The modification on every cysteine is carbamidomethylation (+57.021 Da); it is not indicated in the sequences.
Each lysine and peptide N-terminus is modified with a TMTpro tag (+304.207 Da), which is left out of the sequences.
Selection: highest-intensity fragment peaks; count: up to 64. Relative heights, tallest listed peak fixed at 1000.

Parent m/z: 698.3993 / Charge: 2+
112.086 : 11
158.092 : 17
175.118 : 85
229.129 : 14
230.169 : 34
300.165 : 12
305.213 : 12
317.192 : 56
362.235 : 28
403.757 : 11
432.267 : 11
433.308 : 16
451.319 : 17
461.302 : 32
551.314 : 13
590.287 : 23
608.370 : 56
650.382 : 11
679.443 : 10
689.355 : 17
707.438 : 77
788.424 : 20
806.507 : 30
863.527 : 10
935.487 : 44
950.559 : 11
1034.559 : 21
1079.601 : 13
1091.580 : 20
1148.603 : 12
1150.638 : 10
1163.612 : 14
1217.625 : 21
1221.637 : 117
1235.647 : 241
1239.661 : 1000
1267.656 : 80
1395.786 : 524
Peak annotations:
175.118	y1
317.192	y3
590.287	y6
689.355	y7
788.424	y8
935.487	y9
1034.559	y10
362.235	b1
461.302	b2
608.370	b3
707.438	b4
806.507	b5
863.527	b6
950.559	b7
1079.601	b8
1150.638	b9
158.092	y1-NH3
229.129	y2-NH3
300.165	y3-NH3
433.308	a2
679.443	a4
1395.786	precursor
112.086	imm R-NH3
305.213	tag ion
Peptide candidates:
1. GVFVVGSEAAR - firm, 99%
Precursor mass error: -0.1 ppm | Matched intensity: 42% | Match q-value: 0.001 | Measured neutral mass: 1394.784 Da | Residues the ladder does not order: none

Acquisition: Proteins were cut into peptides with trypsin. Spectra were acquired on Orbitrap Exploris 480. Charge deconvolution was applied to those fragments whose charge was readable.